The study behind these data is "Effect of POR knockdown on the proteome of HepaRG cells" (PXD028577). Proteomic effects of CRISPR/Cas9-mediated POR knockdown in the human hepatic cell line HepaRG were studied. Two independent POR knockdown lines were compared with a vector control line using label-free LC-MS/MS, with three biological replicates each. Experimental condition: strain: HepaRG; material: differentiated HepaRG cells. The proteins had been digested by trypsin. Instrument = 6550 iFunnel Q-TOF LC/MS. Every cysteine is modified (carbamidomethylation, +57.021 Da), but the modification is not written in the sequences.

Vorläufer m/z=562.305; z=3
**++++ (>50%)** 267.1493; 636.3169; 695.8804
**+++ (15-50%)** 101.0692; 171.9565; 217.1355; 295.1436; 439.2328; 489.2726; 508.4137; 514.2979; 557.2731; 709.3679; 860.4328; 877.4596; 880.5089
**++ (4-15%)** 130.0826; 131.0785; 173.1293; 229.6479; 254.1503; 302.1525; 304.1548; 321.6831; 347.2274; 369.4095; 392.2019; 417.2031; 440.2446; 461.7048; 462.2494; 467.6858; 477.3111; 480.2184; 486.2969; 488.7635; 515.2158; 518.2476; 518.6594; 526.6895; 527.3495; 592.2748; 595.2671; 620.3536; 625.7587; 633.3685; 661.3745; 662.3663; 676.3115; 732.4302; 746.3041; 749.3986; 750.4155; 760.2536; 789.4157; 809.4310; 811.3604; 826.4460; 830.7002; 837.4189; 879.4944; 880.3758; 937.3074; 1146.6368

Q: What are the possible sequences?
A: FFPFGLVQLSSDLSK [confident, 99%]

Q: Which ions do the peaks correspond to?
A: {"101.0692": "immonium Q", "267.1493": "a2", "295.1436": "b2", "347.2274": "y3", "439.2328": "y8²⁺", "462.2494": "y4", "488.7635": "y9²⁺", "514.2979": "int PFGLV", "636.3169": "y6", "695.8804": "y13²⁺", "709.3679": "b6", "749.3986": "y7", "860.4328": "y8-NH3", "877.4596": "y8", "1146.6368": "y11"}